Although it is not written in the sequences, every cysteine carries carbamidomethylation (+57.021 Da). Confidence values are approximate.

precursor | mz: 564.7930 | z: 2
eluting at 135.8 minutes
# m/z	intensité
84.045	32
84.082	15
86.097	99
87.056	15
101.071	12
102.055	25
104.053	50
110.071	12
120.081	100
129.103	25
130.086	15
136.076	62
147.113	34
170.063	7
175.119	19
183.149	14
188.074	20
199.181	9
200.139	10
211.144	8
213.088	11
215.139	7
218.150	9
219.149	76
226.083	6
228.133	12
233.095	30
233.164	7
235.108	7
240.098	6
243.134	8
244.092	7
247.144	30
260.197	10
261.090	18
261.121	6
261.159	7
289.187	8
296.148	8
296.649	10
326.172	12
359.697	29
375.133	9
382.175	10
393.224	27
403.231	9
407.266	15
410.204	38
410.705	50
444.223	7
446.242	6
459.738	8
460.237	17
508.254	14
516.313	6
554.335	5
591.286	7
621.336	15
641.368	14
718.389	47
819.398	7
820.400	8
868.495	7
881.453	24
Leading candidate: MENISFFLK
Conf.: 99%
Modified residues: none; Molecular formula: C53H81N11O14S; Monoisotopic mass: 1127.5685 Da; Precursor error: +2.6 ppm; Matched intensity: 42%; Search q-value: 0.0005; Protein match: CPN-1 (cpn-1, G5EFB5); Position in protein: 91-99; Order not fixed by the main ion series: M1-E2
Annotated peaks: 84.045 is imm(E-H2O), 84.082 is imm(K-NH3), 86.097 is imm(L/I), 87.056 is imm(N), 102.055 is imm(E), 104.053 is imm(M), 120.081 is imm(F), 129.103 is y1-H2O+, 130.086 is y1-NH3+, 147.113 is y1+, 233.095 is a2+, 260.197 is y2+, 261.090 is b2+, 375.133 is b3+, 382.175 is int SFF, 407.266 is y3+, 554.335 is y4+, 641.368 is y5+, 868.495 is y7+

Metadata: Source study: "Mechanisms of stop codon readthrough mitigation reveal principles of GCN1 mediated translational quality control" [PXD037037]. The study's record names Caenorhabditis elegans and Homo sapiens. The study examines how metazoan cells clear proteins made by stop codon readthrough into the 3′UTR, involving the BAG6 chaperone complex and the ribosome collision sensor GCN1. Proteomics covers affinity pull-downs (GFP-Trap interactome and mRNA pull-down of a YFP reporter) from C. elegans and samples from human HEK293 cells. Enzyme used for proteolysis: trypsin. Instrument: Q Exactive HF; fragmentation: HCD.